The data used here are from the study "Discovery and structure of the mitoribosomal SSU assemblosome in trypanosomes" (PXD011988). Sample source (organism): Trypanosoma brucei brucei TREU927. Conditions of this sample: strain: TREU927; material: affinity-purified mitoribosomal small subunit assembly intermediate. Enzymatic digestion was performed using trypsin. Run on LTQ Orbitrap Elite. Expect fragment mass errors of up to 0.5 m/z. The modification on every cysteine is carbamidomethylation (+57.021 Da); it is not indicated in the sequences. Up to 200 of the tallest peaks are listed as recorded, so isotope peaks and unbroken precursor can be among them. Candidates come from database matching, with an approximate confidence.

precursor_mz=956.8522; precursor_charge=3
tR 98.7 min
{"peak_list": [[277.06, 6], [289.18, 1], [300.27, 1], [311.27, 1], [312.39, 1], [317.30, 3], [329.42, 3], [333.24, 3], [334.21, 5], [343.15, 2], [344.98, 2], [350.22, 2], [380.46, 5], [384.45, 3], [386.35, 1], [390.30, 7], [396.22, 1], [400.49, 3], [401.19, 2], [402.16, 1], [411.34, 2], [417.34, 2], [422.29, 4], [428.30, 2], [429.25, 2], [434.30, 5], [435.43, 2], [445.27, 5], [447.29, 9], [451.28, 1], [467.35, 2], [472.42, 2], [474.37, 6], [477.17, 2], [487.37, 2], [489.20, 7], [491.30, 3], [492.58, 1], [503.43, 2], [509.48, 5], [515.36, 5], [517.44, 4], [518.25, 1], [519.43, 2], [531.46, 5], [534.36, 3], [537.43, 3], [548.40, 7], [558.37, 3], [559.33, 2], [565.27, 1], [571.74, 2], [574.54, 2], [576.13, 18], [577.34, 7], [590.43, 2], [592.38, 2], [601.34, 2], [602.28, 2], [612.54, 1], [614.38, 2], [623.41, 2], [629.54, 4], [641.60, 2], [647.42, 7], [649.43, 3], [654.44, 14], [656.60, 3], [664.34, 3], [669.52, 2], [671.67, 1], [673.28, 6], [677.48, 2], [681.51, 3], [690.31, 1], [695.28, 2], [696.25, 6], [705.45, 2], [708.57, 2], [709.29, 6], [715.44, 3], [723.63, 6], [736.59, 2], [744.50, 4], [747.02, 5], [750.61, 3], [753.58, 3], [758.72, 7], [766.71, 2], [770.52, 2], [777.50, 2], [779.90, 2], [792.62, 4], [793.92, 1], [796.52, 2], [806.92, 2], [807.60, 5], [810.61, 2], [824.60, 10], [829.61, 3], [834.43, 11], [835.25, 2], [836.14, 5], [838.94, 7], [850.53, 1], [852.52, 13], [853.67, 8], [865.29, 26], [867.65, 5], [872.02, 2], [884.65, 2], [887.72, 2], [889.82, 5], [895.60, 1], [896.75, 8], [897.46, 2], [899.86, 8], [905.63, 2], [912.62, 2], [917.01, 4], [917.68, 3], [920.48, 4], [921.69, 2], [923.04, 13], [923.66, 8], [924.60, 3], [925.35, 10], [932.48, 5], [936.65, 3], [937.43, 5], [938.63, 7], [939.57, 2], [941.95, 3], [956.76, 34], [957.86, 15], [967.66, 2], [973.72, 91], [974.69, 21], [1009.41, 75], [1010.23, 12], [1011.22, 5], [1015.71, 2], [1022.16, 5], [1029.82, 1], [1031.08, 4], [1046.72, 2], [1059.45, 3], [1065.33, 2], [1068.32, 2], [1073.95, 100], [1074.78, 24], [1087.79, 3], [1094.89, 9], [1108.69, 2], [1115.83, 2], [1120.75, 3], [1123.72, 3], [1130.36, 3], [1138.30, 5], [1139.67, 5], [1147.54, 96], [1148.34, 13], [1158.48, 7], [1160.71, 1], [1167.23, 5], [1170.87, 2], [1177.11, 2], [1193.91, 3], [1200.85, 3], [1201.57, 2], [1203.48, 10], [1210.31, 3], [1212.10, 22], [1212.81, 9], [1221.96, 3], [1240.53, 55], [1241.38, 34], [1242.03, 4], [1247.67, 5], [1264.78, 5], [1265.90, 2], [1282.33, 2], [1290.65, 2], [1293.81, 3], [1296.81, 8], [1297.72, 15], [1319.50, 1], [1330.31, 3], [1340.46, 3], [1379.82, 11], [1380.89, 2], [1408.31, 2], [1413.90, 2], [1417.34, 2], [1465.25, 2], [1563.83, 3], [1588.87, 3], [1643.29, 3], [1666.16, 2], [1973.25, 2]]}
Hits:
#1 LYLGEFEAPAITALDAVQQLAHASALR (90%)
Calculated monoisotopic mass: 2867.5181 Da
Error: +5.8 ppm
Matched intensity: 48%
Backbone bonds with an ion: 15 of 26
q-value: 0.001
Protein match: Uncharacterized protein (Tb05.1P6.850, Q57ZP1)
Residues: 384-410
Precursor neutral mass: 2867.535 Da
Ion assignments: 390.30 = b3; 447.29 = b4; 517.44 = y5; 518.25 = y5 iso1; 558.37 = b5-H2O; 576.13 = b5; 654.44 = y6; 747.02 = y14(2+); 834.43 = b7-H2O; 835.25 = b7-H2O iso1; 852.52 = b7; 853.67 = b7 iso1; 865.29 = y25(3+); 923.66 = b8; 924.60 = b8 iso1; 925.35 = y18(2+); 973.72 = y19(2+); 1009.41 = y20(2+); 1073.95 = y21(2+); 1094.89 = y10; 1147.54 = y22(2+); 1203.48 = b23-H2O(2+) or y23-NH3(2+); 1212.10 = y23(2+) or b23(2+); 1240.53 = y24(2+); 1264.78 = y12; 1265.90 = y12 iso1; 1296.81 = y25(2+); 1379.82 = y13; 1380.89 = y13 iso1; 1563.83 = y15